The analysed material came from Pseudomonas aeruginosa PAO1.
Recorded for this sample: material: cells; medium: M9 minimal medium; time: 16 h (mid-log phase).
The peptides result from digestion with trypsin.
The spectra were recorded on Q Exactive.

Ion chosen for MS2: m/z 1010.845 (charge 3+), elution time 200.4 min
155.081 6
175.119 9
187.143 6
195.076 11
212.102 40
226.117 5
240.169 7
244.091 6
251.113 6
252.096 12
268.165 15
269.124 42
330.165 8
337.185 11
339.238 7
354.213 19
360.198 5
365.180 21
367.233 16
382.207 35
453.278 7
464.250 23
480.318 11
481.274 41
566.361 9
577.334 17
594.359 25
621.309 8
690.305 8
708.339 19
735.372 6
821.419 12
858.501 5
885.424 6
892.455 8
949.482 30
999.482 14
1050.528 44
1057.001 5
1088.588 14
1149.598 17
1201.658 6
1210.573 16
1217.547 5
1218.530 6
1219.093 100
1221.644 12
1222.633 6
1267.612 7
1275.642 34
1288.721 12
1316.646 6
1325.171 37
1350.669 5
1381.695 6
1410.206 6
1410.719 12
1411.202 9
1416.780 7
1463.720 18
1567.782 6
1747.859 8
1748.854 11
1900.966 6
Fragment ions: 155.081: PG internal, 175.119: y1, 195.076: b2-17, 212.102: b2, 226.117: PQ internal, 244.091: NE internal, 251.113: b3-18, 252.096: b3-17, 268.165: PGI internal, 269.124: b3, 354.213: a4, 360.198: y3, 365.180: b4-17, 367.233: PGIV internal, 382.207: b4, 453.278: a5, 464.250: b5-17, 480.318: PGIVL internal, 481.274: b5, 566.361: a6, 577.334: b6-17, 594.359: b6, 621.309: y5, 690.305: PQVDLD[+21.9819] internal, 708.339: y6, 821.419: y7, 892.455: y8, 949.482: y9, 999.482: y19^2+, 1050.528: y10, 1057.001: y20^2+, 1149.598: y11, 1210.573: y23-17^2+, 1219.093: y23^2+, 1316.646: y25-17^2+, 1325.171: y25^2+, 1381.695: y26^2+, 1410.206: y27^2+, 1410.719: y27^2+ 13C, 1463.720: y14, 1747.859: y17, 1748.854: y17 13C
ID: NPGIVLPQVDLDNAVNEAVTGALSFNGQR and a sodium ion in place of a proton (+21.982 Da), position not fixed by the fragments
Reliability: 0.90
Organism: Pseudomonas aeruginosa